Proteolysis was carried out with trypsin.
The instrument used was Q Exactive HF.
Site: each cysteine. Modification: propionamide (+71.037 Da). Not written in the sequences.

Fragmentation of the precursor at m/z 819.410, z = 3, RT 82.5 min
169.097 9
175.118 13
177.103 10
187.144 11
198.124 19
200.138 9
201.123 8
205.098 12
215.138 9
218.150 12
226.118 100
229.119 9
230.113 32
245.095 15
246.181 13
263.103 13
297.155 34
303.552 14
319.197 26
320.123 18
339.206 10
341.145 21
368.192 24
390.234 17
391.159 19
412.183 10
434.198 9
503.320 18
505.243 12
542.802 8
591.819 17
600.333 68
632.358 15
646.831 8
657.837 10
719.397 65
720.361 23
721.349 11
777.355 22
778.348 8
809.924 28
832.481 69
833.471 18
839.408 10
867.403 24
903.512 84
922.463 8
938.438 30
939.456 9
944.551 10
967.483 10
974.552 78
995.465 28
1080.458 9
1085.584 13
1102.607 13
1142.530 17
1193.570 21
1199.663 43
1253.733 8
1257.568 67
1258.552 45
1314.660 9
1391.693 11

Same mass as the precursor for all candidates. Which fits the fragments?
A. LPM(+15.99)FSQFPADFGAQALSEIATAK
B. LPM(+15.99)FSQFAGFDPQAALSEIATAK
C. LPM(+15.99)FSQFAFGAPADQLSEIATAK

LPM(+15.99)FSQFAGFDPQAALSEIATAK (B).

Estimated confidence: very strong, 99%
Peak labels: 226.118 is internal PQ | 903.512 is y(9) | 974.552 is y(10) | 832.481 is y(8) | 600.333 is y(12) 2+ | 1257.568 is b(11) | 719.397 is y(7) | 1199.663 is y(12) | 297.155 is internal PQA | 938.438 is b(8) | 995.465 is b(9) | 319.197 is y(3) | 368.192 is internal PQAA | 867.403 is b(7) | 341.145 is internal DPQ | 391.159 is internal AGFD | 198.124 is internal PQ-CO | 320.123 is internal GFD | 503.320 is y(5) | 390.234 is y(4) | 591.819 is y(12)-NH3 2+ | 1142.530 is b(10) | 632.358 is y(6) | 245.095 is internal PM(+15.99) | 1102.607 is y(11) | 1085.584 is y(11)-NH3 | 263.103 is internal FD | 205.098 is internal GF | 218.150 is y(2) | 505.243 is b(4) | 177.103 is internal GF-CO | 967.483 is y(19)-H2O 2+ | 839.408 is a(7) | 412.183 is internal DPQA | 200.138 is y(2)-H2O | 542.802 is y(11)-H2O 2+ | 201.123 is y(2)-NH3